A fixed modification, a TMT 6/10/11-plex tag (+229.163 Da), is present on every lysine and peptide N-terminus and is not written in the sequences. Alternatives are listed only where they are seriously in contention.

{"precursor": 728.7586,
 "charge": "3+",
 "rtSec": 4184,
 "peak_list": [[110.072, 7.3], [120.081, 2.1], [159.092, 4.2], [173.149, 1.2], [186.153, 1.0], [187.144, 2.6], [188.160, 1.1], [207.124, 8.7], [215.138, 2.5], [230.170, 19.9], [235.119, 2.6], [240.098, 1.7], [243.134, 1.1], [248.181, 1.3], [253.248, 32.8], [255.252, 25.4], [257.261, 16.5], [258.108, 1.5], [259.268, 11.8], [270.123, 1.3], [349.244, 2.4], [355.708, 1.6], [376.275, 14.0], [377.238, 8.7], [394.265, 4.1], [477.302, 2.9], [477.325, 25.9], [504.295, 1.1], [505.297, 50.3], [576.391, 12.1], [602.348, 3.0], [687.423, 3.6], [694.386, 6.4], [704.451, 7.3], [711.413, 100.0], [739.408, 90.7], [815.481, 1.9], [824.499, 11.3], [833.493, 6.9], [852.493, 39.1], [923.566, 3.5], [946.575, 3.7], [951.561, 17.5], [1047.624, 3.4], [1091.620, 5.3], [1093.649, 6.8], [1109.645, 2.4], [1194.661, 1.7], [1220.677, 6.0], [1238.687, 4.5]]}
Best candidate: FQPHLVWTLEQVTK, 0.99
Elemental formula: C98[13C]8H164N22[15N]2O25; Calculated monoisotopic mass: 2183.2509 Da; Explained intensity: 80%; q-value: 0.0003; Order not fixed by the main ion series: none
Explained peaks: imm(H) (110.072); imm(F) (120.081); imm(W) (159.092); internal-TL-CO (187.144); internal-PH-CO (207.124); internal-TL (215.138); intact tag (230.170); internal-PH (235.119); internal-EQ-H2O (240.098); internal-LE (243.134); internal-EQ (258.108); a1 (349.244); y1 (376.275); b1 (377.238); a2 (477.302); y2 (477.325); b2 (505.297); y3 (576.391); b3 (602.348); y4-NH3 (687.423); y4 (704.451); a4 (711.413); b4 (739.408); y5-H2O (815.481); a5 (824.499); y5 (833.493); b5 (852.493); a6 (923.566); y6 (946.575); b6 (951.561); y7 (1047.624); b8-H2O (1220.677); b8 (1238.687)

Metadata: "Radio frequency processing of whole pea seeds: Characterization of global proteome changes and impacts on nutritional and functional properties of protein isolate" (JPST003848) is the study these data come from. The origin of the sample is Lathyrus oleraceus subsp. oleraceus. The sample: material: seed protein isolate. Peptides were generated by digestion with trypsin. MS used: Q Exactive.